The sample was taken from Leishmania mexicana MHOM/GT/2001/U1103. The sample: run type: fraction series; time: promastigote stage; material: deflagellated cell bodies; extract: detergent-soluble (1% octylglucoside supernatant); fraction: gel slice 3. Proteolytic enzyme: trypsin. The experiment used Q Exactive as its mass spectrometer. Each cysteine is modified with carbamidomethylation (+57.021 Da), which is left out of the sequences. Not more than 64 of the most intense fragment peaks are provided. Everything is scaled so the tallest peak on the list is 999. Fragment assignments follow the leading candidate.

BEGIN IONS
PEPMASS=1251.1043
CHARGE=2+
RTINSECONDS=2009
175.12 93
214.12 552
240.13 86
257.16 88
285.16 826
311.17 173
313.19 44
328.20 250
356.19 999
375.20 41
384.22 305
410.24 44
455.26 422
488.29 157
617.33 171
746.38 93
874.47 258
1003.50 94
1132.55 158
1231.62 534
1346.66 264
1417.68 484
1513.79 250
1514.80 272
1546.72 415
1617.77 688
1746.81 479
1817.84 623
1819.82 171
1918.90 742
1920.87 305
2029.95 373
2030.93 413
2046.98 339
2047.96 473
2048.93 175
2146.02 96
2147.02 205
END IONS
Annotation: 175.12 = y(1), 214.12 = b(3), 257.16 = a(4), 285.16 = b(4), 313.19 = internal AAAV, 328.20 = a(5), 356.19 = b(5), 375.20 = y(3), 455.26 = b(6), 488.29 = y(4), 617.33 = y(5), 746.38 = y(6), 874.47 = y(7), 1003.50 = y(8), 1132.55 = y(9), 1231.62 = y(10), 1346.66 = y(11), 1417.68 = y(12), 1546.72 = y(13), 1617.77 = y(14), 1746.81 = y(15), 1817.84 = y(16), 1918.90 = y(17), 2029.95 = y(18)-NH3, 2046.98 = y(18), 2146.02 = y(19), 2147.02 = y(19) isotope
Top candidate: AAAAAVQTAEAEADVEEKEELAER
Certainty: 0.99
Monoisotopic mass: 2500.1929 Da
Precursor error: +0.5 ppm
Share of listed intensity explained: 78%
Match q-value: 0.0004
From protein: Uncharacterized protein (LMXM_23_0640, E9AW79)
Position in protein: 63-86
Measured neutral mass: 2500.194 Da
Order not shown by the fragments: A22-E23